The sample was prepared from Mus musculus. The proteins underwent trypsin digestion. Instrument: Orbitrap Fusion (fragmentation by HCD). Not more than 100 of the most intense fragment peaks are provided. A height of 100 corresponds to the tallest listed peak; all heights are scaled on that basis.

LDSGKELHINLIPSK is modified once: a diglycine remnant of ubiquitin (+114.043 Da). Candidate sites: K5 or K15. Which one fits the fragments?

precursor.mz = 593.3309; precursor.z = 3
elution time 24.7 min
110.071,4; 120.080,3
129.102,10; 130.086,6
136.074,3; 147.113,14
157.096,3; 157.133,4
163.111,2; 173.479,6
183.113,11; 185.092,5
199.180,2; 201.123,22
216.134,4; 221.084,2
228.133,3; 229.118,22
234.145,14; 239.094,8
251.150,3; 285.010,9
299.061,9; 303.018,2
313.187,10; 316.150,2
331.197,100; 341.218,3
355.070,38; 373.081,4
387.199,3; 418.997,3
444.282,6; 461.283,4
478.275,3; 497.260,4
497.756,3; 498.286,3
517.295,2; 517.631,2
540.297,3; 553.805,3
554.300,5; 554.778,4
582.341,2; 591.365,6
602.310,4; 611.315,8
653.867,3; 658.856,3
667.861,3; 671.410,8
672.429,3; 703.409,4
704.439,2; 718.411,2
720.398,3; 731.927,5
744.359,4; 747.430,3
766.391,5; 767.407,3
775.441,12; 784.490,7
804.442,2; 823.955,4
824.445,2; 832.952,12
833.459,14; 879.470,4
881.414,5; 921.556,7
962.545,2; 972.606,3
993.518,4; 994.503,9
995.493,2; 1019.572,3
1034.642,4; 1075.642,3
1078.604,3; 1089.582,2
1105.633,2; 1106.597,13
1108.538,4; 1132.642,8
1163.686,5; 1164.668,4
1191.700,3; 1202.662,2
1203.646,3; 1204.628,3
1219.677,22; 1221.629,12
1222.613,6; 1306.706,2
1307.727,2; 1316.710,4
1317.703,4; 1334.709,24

Modified at K5: LDSGK[GG]ELHINLIPSK. Placement on K5 fits y2 at 234.145, y3 at 331.197 and b11 at 1334.709; placement on K15 does not.

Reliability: confident, 99%
Fragment assignments: {"imm. H": 110.071, "y1-H2O": 129.102, "y1-NH3": 130.086, "y1": 147.113, "y3-H2O++": 157.096, "internal PS": 185.092, "a2": 201.123, "y2-H2O": 216.134, "internal IN": 228.133, "b2": 229.118, "y2": 234.145, "internal LH": 251.150, "y3-H2O": 313.187, "b3": 316.150, "y3": 331.197, "internal INL": 341.218, "internal SGK[GG]": 387.199, "y4": 444.282, "y8++": 461.283, "internal LHIN": 478.275, "b8++": 497.756, "y13+++": 517.295, "y13+++ iso1": 517.631, "b9++": 554.300, "y10++": 582.341, "b10-H2O++": 602.310, "b10++": 611.315, "b11-H2O++": 658.856, "b11++": 667.861, "y6": 671.410, "y11++": 703.409, "y12++": 731.927, "b6": 744.359, "y13++": 775.441, "y7": 784.490, "y14-H2O++": 823.955, "y14-NH3++": 824.445, "y14++": 832.952, "y14++ iso1": 833.459, "y8": 921.556, "b8": 994.503, "y9": 1034.642, "b9-H2O": 1089.582, "y10": 1163.686, "b10": 1221.629, "a11": 1306.706, "b11-H2O": 1316.710, "b11-NH3": 1317.703, "b11": 1334.709}